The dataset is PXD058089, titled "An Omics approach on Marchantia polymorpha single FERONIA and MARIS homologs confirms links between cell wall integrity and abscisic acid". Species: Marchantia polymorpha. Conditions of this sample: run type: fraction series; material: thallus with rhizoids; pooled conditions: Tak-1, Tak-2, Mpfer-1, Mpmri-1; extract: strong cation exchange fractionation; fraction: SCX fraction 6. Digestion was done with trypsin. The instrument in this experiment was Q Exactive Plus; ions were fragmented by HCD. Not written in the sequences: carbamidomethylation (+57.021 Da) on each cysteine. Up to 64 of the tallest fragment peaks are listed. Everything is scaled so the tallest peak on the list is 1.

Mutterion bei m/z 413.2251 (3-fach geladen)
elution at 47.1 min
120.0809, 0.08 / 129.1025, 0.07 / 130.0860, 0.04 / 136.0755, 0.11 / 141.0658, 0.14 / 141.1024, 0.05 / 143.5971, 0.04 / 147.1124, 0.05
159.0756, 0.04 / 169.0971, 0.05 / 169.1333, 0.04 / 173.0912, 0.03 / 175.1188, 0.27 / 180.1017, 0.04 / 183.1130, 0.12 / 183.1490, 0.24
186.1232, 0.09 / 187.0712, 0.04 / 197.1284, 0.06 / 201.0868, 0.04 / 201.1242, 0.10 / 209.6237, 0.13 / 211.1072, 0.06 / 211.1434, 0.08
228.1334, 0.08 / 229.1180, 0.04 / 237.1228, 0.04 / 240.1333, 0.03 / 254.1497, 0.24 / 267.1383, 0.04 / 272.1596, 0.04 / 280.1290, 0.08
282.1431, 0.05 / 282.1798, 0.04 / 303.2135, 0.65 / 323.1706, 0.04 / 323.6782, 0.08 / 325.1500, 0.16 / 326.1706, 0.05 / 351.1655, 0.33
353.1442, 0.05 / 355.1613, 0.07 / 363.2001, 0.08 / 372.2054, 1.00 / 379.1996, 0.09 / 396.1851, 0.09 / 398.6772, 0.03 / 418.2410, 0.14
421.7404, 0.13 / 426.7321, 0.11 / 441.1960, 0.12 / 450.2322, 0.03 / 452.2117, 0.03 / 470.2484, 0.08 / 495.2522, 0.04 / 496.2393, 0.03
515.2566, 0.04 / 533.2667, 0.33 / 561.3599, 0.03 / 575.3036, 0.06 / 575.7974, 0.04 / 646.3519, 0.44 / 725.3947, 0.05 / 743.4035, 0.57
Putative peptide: AD(-18.01)LNVPLDDKR (confidence 75%)
Fragment assignments: 175.1188: y1, 303.2135: y2, 418.2410: y3, 209.6237: y3^2, 533.2667: y4, 267.1383: y4^2, 646.3519: y5, 323.6782: y5^2, 743.4035: y6, 372.2054: y6^2, 421.7404: y7^2, 282.1431: b3, 396.1851: b4, 495.2522: b5, 143.5971: y2-NH3^2, 515.2566: y4-H2O, 725.3947: y6-H2O, 363.2001: y6-H2O^2, 470.2484: y8-NH3^2, 575.3036: y10-NH3^2, 141.0658: a2, 254.1497: a3, 169.1333: VP-CO internal, 183.1130: D(-18.01)L-CO internal, 183.1490: PL-CO internal, 197.1284: VP internal, 201.1242: LD-CO internal, 211.1072: D(-18.01)L internal, 211.1434: PL internal, 228.1334: LN internal, 229.1180: LD internal, 325.1500: D(-18.01)LN internal, 326.1706: PLD internal, 441.1960: PLDD internal